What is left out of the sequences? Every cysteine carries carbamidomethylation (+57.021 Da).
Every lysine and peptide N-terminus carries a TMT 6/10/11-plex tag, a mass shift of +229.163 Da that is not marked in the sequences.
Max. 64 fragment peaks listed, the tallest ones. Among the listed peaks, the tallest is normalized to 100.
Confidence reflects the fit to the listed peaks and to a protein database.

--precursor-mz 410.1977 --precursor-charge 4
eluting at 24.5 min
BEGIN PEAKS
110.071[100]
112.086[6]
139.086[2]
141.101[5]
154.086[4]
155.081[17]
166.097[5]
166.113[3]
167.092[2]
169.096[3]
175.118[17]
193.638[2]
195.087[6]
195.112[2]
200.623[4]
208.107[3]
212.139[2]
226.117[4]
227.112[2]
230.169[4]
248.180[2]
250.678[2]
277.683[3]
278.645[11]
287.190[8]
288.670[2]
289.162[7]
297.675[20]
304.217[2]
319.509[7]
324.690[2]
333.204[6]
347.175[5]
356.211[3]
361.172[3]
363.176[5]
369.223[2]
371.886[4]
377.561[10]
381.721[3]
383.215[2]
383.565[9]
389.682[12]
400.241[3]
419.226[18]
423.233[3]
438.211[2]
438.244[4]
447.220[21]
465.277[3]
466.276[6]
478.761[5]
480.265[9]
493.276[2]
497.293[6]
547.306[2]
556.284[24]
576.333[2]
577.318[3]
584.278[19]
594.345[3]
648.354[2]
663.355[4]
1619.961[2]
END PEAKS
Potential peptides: {"GCHHGPAPPS(ph)RR": "99%"}
PTMs: phosphorylation on S10; Molecular formula: C62[13C]4H106N24[15N]O20PS; Precursor mass error: +0.5 ppm; Matched intensity: 69%; Cleavages seen: 8 of 11; Source protein: Period circadian protein homolog 1 (PER1, O15534); Location: 821-832; Organism: Homo sapiens; Neutral mass: 1636.762 Da; Stretches of unproven order: A7-S10
What each peak is:
  110.071 imm H
  112.086 imm R-NH3
  141.101 internal PA-CO
  155.081 internal GP
  166.113 y2^2
  167.092 internal HG-CO
  169.096 internal PA
  175.118 y1
  195.087 internal HG
  195.112 internal PP
  200.623 y3-H3PO4^2
  226.117 internal GPA
  230.169 whole tag
  287.190 b1
  297.675 y5-H3PO4^2
  361.172 b4^2
  363.176 internal HGPA
  381.721 y7-H3PO4^2
  389.682 b5^2
  400.241 y3-H3PO4
  419.226 a2
  438.211 b6^2
  447.220 b2
  478.761 y9-H3PO4^2
  497.293 y4-H3PO4
  556.284 a3
  584.278 b3
  594.345 y5-H3PO4

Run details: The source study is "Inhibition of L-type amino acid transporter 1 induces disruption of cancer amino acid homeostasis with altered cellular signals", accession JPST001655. Material from Homo sapiens was analysed. Tryptic phosphopeptides enriched by Fe(III)-IMAC, TMT 10-plex labeled, mixed, high pH C18 fractionated; nano LC-MS/MS on Q Exactive, MS2-based TMT quantitation. Experimental condition: material: biliary tract cancer cells; strain: KKU-100; time: 15 min; extract: Fe(III)-IMAC phosphopeptide enrichment. Proteolytic enzyme: trypsin. MS instrument: Q Exactive.